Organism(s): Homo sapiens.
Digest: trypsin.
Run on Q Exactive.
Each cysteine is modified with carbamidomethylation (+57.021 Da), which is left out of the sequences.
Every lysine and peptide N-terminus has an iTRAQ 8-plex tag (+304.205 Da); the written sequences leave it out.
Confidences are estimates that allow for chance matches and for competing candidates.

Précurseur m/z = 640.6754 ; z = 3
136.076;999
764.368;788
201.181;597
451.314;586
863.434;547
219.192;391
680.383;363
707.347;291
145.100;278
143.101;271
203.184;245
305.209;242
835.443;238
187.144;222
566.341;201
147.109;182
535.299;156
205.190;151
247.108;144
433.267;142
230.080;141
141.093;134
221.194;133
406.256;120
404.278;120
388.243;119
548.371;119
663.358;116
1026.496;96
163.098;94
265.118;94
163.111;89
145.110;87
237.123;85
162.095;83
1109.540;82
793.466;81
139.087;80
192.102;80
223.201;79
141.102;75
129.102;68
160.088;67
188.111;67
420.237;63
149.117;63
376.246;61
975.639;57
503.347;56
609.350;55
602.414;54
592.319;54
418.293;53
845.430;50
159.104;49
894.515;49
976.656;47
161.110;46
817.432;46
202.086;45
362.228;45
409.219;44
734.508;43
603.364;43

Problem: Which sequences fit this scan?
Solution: TEGDGVYTLNDK - high, 99%

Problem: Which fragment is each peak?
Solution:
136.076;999 immonium Y
764.368;788 b(5)
201.181;597 ?
451.314;586 y(1)
863.434;547 b(6)
219.192;391 ?
680.383;363 y(3)
707.347;291 b(4)
145.100;278 ?
143.101;271 ?
203.184;245 ?
305.209;242 cleaved tag
835.443;238 a(6)
187.144;222 ?
566.341;201 y(2)
147.109;182 ?
535.299;156 b(2)
205.190;151 ?
247.108;144 int. YT-H2O
433.267;142 ?
230.080;141 ?
141.093;134 ?
221.194;133 ?
406.256;120 b(1)
404.278;120 ?
388.243;119 ?
548.371;119 ?
663.358;116 y(3)-NH3
1026.496;96 b(7)
163.098;94 ?
265.118;94 int. YT
163.111;89 ?
145.110;87 ?
237.123;85 int. YT-CO
162.095;83 ?
1109.540;82 b(8)-H2O
793.466;81 y(4)
139.087;80 ?
192.102;80 ?
223.201;79 ?
141.102;75 ?
129.102;68 ?
160.088;67 ?
188.111;67 ?
420.237;63 ?
149.117;63 ?
376.246;61 ?
975.639;57 ?
503.347;56 ?
609.350;55 ?
602.414;54 ?
592.319;54 b(3)
418.293;53 ?
845.430;50 b(6)-H2O
159.104;49 ?
894.515;49 y(5)
976.656;47 ?
161.110;46 ?
817.432;46 ?
202.086;45 ?
362.228;45 ?
409.219;44 ?
734.508;43 ?
603.364;43 ?

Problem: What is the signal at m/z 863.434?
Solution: The peak at m/z 863.434 comes from b(6), that is, the first 6 residues (TEGDGV), charge 1+.

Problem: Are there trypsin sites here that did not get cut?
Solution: No site was missed.

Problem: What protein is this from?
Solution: Haptoglobin (HP, P00738), residues 60 to 71 (other genes whose proteins hold it: 1).